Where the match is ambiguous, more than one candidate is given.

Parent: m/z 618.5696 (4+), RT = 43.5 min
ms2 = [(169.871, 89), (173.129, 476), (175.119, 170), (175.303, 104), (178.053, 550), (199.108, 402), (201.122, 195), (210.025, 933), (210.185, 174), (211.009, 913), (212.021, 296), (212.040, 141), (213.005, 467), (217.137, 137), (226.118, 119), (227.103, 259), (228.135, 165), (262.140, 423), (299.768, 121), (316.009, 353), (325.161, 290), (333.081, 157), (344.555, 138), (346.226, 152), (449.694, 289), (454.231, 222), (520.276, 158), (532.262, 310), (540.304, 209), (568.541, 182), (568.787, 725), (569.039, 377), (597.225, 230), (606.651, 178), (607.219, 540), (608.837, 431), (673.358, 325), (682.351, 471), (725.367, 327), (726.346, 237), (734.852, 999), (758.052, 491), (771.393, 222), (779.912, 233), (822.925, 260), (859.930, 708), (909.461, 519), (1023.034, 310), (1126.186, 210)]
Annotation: 173.129 = a2; 175.119 = y1; 201.122 = b2; 228.135 = int(GAV); 454.231 = int(PEGAV); 520.276 = y14+++; 540.304 = y10++; 568.541 = y21++++; 606.651 = y16+++; 608.837 = y11++; 673.358 = y12++; 682.351 = y19+++; 725.367 = y20+++; 771.393 = y14-NH3++; 779.912 = y14++; 859.930 = y15++; 909.461 = y16++; 1023.034 = y19++
Candidate peptides:
* SIPEGAVVC(cam)NVEHHVGDRGVLAR: probable, 90%
Elemental formula: C104H171N35O33S
Calculated monoisotopic mass: 2470.2499 Da
Mass error: -0.3 ppm
Intensity explained: 34%
Cleavages seen: 10 of 22

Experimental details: Derived from Arabidopsis thaliana. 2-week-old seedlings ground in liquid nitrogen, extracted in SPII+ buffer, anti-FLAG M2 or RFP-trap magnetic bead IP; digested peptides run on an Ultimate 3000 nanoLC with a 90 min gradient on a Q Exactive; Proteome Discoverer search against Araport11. Recorded for this sample: strain: Col-0; material: seedlings; time: 2 weeks old. Digestion: trypsin. Spectra were acquired by HCD fragmentation; the instrument was Q Exactive.